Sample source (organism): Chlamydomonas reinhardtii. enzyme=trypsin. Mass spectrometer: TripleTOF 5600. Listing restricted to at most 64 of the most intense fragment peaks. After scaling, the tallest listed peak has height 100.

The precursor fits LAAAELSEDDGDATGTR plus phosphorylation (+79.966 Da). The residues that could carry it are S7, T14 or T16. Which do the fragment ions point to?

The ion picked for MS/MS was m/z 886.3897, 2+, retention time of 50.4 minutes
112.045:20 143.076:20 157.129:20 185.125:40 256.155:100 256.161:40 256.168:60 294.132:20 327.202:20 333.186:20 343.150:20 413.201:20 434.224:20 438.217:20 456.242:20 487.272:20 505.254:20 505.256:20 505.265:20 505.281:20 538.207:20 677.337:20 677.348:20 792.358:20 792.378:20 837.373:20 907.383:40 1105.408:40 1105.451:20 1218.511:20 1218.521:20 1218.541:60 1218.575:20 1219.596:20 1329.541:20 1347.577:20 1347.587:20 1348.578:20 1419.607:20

The site turns out to be S7: LAAAELS(ph)EDDGDATGTR. A fit to y5 at 505.265, y8 at 792.358 and y9 at 907.383 is obtained with S7 and not with T14. The site that agrees with y3 at 333.186, y5 at 505.265 and y9 at 907.383 is S7 and not T16.

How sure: 99%
Assigned peaks:
185.125  b2
256.168  b3
327.202  b4
333.186  y3
456.242  b5
487.272  y5-H2O
505.265  y5
792.358  y8
837.373  parent-H3PO4++
907.383  y9
1105.451  y11-H3PO4
1218.521  y12-H3PO4
1347.577  y13-H3PO4
1348.578  y13-H3PO4 13C